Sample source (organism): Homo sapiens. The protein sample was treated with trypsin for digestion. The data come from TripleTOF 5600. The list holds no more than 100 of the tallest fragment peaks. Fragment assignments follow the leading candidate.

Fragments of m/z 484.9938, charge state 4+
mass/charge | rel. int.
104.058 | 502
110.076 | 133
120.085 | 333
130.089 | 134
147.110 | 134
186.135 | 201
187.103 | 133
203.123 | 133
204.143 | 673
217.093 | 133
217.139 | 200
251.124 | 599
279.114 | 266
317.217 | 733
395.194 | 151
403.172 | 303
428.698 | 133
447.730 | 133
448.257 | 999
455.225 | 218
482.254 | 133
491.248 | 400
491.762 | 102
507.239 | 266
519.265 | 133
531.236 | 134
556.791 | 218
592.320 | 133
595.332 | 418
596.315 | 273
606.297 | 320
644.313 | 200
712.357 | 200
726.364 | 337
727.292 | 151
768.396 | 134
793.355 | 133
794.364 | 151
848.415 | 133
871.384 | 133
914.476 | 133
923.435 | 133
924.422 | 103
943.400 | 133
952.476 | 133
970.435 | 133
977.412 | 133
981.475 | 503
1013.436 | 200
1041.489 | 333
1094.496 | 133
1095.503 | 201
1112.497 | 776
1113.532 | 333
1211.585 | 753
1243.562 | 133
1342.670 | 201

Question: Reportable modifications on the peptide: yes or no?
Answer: Yes, the peptide has carbamidomethylation on C4.

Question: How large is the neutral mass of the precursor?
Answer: Evaluating 4 × (m/z − 1.00728) gives 1935.946 Da.

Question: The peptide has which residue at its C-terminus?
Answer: Lysine, written K.

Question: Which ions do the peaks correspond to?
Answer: y3 = 317.22, b8(2+) = 447.73, y4 = 448.26, b9(2+) = 491.25, y5 = 595.33, b11(2+) = 606.30, b6 = 644.31, y6 = 726.36, y13(2+) = 768.40, y14(2+) = 848.42, b9 = 981.48, b10-18 = 1094.50, b11 = 1211.59

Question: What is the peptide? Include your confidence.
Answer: VAAC[Carbamidomethyl]ELLHSMVMFMLGK, confident, 99%

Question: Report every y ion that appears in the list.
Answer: y3, y4, y5, y6, y13 and y14.

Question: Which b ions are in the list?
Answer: b6, b8, b9 and b11.